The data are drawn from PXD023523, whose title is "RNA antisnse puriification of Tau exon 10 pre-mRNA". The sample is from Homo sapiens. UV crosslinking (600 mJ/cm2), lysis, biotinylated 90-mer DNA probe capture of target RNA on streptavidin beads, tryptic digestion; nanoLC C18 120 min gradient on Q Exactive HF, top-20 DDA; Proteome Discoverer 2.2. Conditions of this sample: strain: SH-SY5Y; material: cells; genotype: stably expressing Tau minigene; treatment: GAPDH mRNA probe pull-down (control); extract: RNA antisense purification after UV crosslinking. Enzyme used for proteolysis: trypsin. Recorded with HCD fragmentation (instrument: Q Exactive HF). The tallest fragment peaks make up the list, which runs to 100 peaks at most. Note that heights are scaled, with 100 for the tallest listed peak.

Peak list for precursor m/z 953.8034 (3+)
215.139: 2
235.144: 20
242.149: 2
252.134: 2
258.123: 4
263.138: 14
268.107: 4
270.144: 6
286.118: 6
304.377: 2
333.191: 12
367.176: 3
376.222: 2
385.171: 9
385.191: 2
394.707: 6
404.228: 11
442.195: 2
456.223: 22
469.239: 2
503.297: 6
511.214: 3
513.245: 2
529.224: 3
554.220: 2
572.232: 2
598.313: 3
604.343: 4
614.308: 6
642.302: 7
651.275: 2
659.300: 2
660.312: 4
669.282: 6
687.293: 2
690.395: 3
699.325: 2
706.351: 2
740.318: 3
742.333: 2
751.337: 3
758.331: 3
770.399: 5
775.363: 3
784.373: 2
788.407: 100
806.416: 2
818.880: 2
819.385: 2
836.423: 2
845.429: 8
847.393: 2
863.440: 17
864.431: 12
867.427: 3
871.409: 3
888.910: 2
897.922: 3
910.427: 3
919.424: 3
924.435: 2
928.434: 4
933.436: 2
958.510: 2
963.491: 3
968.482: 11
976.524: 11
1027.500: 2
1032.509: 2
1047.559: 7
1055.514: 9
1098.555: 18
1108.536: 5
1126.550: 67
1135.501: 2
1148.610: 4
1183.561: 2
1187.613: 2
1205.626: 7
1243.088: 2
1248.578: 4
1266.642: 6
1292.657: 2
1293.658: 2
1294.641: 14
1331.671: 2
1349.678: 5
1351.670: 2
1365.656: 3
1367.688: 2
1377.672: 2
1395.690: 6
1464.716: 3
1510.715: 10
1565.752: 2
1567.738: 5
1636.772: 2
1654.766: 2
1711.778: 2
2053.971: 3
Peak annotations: y2+ (333.191); y3+ (404.228); y4+ (503.297); y5+ (604.343); y6+ (806.416); y7+ (863.440); y8+ (976.524); y9+ (1047.559); y10+ (1148.610); y11+ (1205.626); y12+ (1292.657); y13+ (1349.678); y14+ (1464.716); y15+ (1565.752); y17++ (867.427); b2+ (263.138); b3+ (376.222); b6+ (690.395); b8+ (968.482); b9+ (1055.514); b10+ (1126.550); b12+ (1294.641); b13+ (1395.690); b14+ (1510.715); b15+ (1567.738); b15++ (784.373); b16+ (1654.766); b17+ (1711.778); b21+ (2053.971); b21++ (1027.500); y6-H2O+ (788.407); y6-H2O++ (394.707); y7-H2O+ (845.429); y8-H2O+ (958.510); y11-H2O+ (1187.613); y13-H2O+ (1331.671); y23-NH3++ (1183.561); b7-NH3+ (836.423); b10-H2O+ (1108.536); b13-H2O+ (1377.672); b15-H2O++ (775.363); b16-H2O++ (818.880); b17-H2O++ (847.393); b18-H2O++ (897.922); b19-H2O++ (933.436); a2+ (235.144); a10+ (1098.555); a12+ (1266.642); a13+ (1367.688); int(LT) (215.139); int(ALG) (242.149); int(PAT-H2O) (252.134); int(AW) (258.123); int(PAT) (270.144); int(PATD) (385.171); int(PATDG) (442.195); int(PATDGS) (529.224); b16-H2O++ isotope (819.385); y12+ isotope (1293.658)
Putative peptide: YVLTGRYDSAPATDGSGTALGW(ox)TVAWK (0.90)
Formula: C129H191N33O41 | Theoretical neutral mass: 2858.3875 Da | Mass error: +0.3 ppm | Protein: Streptavidin (P22629) | Residues: 78-104